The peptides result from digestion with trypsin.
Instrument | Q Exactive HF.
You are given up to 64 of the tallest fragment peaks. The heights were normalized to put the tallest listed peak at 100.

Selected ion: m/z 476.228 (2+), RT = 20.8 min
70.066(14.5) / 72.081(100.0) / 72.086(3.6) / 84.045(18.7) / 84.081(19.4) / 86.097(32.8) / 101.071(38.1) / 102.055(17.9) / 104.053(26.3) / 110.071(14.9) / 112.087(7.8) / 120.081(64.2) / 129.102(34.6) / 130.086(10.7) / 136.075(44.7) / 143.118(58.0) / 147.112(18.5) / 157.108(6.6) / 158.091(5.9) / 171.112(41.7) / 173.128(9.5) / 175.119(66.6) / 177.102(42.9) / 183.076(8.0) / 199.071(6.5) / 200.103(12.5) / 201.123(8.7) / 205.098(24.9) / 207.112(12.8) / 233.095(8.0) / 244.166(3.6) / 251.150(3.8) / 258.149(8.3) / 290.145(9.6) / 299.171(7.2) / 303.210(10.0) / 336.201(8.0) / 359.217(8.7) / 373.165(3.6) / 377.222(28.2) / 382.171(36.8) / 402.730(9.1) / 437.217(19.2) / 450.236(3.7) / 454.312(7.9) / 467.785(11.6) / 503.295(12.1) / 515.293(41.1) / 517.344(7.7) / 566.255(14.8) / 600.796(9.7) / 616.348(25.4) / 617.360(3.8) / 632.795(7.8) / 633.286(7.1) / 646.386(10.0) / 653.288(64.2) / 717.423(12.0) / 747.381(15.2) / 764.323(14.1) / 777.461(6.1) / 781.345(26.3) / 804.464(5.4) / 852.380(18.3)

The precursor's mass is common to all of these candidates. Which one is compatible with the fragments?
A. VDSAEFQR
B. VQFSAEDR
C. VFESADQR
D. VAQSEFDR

D = VAQSEFDR. Looking at matched b and y ions, we get 4 for A, 3 for B, 2 for C and 9 for D.

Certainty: 90%
Ion assignments: imm(V) (72.081) | imm(E-H2O) (84.045) | imm(Q) (101.071) | imm(E) (102.055) | imm(R-NH3) (112.087) | imm(F) (120.081) | a2 (143.118) | y1-H2O (157.108) | y1-NH3 (158.091) | b2 (171.112) | y1 (175.119) | int. AQ (200.103) | y2 (290.145) | b3 (299.171) | y6-H2O^2 (382.171) | y3 (437.217) | y4 (566.255) | y5 (653.288) | y6-NH3 (764.323) | y6 (781.345) | y7 (852.380)